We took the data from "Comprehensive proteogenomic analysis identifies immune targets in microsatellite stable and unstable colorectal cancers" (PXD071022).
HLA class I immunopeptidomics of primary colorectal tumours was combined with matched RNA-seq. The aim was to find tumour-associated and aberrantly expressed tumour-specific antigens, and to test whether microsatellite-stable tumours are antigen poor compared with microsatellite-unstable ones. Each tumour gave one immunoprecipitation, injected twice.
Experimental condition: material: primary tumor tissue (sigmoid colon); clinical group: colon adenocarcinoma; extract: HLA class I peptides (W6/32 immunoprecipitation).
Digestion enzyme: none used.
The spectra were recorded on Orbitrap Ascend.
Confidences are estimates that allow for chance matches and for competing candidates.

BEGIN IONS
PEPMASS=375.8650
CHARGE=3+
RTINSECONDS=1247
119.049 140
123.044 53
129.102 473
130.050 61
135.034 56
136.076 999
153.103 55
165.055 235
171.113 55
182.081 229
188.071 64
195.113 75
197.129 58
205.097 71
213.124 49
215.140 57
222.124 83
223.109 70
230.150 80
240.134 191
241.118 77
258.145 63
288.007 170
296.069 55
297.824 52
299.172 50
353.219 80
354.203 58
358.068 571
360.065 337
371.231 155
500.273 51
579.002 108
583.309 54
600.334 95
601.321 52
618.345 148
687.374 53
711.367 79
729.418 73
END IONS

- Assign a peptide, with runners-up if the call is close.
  {"KELETKQSY": 0.99}

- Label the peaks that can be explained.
  imm. Y 136.076, y1 182.081, b2-H2O 240.134, b3 371.231, b3-H2O 353.219, a2 230.150, b2-NH3 241.118, b6 729.418, b2 258.145, b3-NH3 354.203, b5-H2O 583.309, b5 601.321, b4 500.273

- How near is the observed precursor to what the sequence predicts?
  The error is +1.6 ppm, given a calculated m/z of 375.8644.